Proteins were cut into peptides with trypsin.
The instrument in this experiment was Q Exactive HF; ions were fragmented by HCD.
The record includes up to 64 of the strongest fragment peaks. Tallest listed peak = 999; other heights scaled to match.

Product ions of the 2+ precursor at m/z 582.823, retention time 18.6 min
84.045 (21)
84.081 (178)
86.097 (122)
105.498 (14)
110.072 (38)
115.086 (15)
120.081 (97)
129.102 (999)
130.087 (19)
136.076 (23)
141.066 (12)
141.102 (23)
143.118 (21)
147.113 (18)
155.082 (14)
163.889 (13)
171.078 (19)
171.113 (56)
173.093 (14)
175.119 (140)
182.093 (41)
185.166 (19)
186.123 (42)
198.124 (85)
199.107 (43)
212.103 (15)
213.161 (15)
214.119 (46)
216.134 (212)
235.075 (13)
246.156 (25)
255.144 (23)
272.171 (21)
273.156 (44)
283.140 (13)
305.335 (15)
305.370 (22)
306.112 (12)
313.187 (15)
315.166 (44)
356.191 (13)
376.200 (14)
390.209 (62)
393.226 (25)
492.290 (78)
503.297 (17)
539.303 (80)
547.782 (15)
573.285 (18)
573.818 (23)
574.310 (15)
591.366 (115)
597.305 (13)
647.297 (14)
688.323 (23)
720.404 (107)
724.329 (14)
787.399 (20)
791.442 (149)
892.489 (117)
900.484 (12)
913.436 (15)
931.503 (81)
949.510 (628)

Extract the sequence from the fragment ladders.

For the precursor at m/z 582.823 in charge state 2+, the neutral mass is 1163.631 Da.

y series read C-terminus first; origin at water plus a proton (19.018):
y1 175.119: +156.101 = R
y2 246.156: +71.037 = A
y3 393.226: +147.070 = F
y4 492.290: +99.064 = V
y5 591.366: +99.076 = V
y6 720.404: +129.038 = E
y7 791.442: +71.038 = A
y8 892.489: +101.047 = T
y9 949.510: +57.021 = G
What is left from the last y ion to MH+: 215.13 = a gap, perhaps K + S

b series, read from the N-terminus, starting from a proton (1.007):
b2 216.134: +215.127 = a gap, perhaps K + S
b3 273.156: +57.022 = G

Reading, N- to C-terminus: <215.127>GTAEVVFAR (unresolved stretches are given as masses).

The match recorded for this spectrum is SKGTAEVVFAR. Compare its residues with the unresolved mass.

215.127: SK, 215.127 by calculation
Total: 1163.630 Da calculated, 1163.631 Da from the precursor.

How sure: almost certain, 99%
Ions assigned: immonium E-H2O = 84.05, immonium K-NH3 = 84.08, immonium F = 120.08, internal TA-H2O = 155.08, internal TA = 173.09, y1+ = 175.12, internal KG = 186.12, b2-H2O+ = 198.12, b2-NH3+ = 199.11, b5-H2O++ = 214.12, b2+ = 216.13, y2+ = 246.16, b3-H2O+ = 255.14, b3+ = 273.16, b4-H2O+ = 356.19, y3-NH3+ = 376.20, y3+ = 393.23, y4+ = 492.29, y10++ = 539.30, precursor-H2O++ = 573.82, precursor-NH3++ = 574.31, y5+ = 591.37, y6+ = 720.40, y7+ = 791.44, y8+ = 892.49, y9-H2O+ = 931.50, y9+ = 949.51